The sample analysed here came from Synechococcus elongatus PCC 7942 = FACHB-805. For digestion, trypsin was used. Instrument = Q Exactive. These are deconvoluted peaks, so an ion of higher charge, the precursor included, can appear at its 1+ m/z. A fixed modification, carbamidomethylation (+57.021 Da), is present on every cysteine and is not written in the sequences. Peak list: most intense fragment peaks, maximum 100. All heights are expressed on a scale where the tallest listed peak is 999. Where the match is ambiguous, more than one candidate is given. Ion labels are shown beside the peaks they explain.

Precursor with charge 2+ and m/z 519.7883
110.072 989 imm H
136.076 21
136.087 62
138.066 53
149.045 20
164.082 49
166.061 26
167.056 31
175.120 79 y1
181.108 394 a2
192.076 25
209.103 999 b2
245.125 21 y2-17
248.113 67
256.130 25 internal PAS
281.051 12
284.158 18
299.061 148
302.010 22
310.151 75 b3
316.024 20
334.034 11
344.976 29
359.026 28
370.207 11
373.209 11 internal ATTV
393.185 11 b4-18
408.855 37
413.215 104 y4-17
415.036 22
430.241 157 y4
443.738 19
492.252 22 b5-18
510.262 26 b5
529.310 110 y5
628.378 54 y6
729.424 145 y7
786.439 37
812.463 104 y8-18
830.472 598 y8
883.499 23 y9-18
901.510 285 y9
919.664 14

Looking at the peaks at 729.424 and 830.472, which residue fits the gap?
That is a gap of 101.048, so it matches threonine (T) (residue mass 101.048).

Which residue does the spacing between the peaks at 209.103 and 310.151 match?
A gap of 101.048 fits threonine (T), residue mass 101.048.

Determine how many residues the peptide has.
Residue count: 10.

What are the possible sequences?
HATTVVPASR, probability 99%

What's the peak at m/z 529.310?
The peak at m/z 529.310 comes from y5, that is, the last 5 residues (VPASR), charge 1+.